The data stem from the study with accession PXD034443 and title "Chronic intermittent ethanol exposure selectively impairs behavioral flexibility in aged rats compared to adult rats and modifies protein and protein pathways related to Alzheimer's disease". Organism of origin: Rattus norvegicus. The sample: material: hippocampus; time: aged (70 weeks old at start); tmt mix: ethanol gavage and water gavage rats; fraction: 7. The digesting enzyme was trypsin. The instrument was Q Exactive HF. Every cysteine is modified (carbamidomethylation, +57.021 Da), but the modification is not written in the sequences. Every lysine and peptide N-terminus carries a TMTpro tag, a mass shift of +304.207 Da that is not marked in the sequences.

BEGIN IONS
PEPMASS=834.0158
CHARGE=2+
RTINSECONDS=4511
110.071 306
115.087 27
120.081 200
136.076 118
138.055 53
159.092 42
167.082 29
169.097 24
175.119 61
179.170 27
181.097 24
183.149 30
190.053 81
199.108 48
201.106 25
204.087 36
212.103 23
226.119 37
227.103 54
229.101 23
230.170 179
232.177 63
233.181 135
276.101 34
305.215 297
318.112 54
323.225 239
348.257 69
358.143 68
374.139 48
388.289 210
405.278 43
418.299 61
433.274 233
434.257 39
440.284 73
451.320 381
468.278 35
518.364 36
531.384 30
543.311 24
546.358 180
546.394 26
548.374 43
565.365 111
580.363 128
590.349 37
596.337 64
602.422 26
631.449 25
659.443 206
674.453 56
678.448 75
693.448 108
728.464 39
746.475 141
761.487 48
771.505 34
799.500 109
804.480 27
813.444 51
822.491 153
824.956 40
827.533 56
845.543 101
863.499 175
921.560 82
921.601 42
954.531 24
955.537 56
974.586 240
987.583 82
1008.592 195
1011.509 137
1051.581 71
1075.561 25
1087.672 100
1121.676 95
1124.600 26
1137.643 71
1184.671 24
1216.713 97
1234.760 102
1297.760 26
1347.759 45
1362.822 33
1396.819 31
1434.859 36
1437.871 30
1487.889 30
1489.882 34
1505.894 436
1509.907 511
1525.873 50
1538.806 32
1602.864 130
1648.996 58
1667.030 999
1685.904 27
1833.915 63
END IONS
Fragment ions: y1 at 451.320, y2 at 580.363, y3 at 693.448, y5 at 921.560, y6 at 1008.592, y7 at 1121.676, y8 at 1234.760, b1 at 433.274, b2 at 546.358, b3 at 659.443, b4 at 746.475, b6 at 974.586, b7 at 1087.672, b8 at 1216.713, b4-H2O at 728.464, a1 at 405.278, a2 at 518.364, a3 at 631.449, parent at 1667.030, cleaved tag at 305.215
Sequence: QLLSDLIEK (secure)
Modifications: only the fixed ones
Explained intensity: 38%
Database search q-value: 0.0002
Order taken from the database: D5-L6